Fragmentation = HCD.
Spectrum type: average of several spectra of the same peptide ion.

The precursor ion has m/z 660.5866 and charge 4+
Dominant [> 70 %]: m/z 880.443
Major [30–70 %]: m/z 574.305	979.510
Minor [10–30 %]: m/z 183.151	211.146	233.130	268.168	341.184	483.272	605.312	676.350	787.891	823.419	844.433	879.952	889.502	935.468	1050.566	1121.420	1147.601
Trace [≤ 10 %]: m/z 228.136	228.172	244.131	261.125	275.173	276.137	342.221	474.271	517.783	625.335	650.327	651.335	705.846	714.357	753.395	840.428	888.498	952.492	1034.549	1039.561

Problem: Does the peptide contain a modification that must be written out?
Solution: The answer is no.

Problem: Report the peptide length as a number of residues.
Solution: It has 24 residues.

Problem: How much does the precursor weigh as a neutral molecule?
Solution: Result 2638.317 Da; calc: (m/z − 1.00728) × 4.

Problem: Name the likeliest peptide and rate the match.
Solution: VKNPDAQQAIFQEMAKEIDHAAGK
Estimated confidence: 0.99

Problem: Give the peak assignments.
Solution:
m/z 211.146: b2-NH3
m/z 228.172: b2
m/z 275.173: y3
m/z 483.272: y5
m/z 625.335: b6
m/z 650.327: y12++
m/z 705.846: y13-NH3++
m/z 714.357: y13++
m/z 753.395: b7
m/z 787.891: y14++
m/z 840.428: y8
m/z 844.433: y15++
m/z 879.952: y16++
m/z 880.443: precursor+++
m/z 935.468: b9-NH3
m/z 952.492: b9
m/z 1039.561: y10

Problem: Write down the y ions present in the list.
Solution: y3, y5, y8, y10, y12, y13, y14, y15 and y16.

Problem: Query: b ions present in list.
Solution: b2, b6, b7 and b9.